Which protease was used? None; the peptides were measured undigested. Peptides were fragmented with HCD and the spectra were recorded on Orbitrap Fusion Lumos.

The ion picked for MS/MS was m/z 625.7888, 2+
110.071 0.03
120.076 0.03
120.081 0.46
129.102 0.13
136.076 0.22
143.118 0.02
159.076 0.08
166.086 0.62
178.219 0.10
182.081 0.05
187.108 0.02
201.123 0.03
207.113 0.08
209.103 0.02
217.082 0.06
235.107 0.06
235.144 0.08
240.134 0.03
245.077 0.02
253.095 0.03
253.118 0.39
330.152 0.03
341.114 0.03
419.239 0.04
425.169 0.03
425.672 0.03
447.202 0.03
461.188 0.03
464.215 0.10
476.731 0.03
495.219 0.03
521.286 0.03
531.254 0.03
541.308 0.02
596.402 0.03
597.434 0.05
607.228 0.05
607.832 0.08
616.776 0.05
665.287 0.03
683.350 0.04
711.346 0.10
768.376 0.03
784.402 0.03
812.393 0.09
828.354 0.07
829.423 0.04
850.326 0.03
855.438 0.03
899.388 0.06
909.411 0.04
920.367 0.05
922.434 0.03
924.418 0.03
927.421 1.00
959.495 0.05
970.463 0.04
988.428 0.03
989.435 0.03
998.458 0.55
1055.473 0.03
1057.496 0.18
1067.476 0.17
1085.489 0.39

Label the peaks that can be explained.
166.086 = y1 +F | 253.118 = y2 +S | 988.428 = y8 | 419.239 = b3 +VYR | 711.346 = b5 +EY | 812.393 = b6 +T | 927.421 = b7 +D | 464.215 = b7++ | 998.458 = b8 +A | 1085.489 = b9 +S | 235.107 = y2-H2O | 531.254 = b4-NH3 | 909.411 = b7-H2O | 1067.476 = b9-H2O | 235.144 = a2 | 683.350 = a5 | 784.402 = a6 | 970.463 = a8 | 1057.496 = a9 | 159.076 = AS internal | 217.082 = TD internal | 120.081 = immonium F | 136.076 = immonium Y | 989.435 = y8 M+1

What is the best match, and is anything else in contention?
#1 VYREYTDASF	0.99

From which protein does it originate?
Ceruloplasmin (CP, P00450), residues 424 to 433.

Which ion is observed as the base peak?
The peak at m/z 927.421 is b7: the first 7 residues (VYREYTD), charge 1+.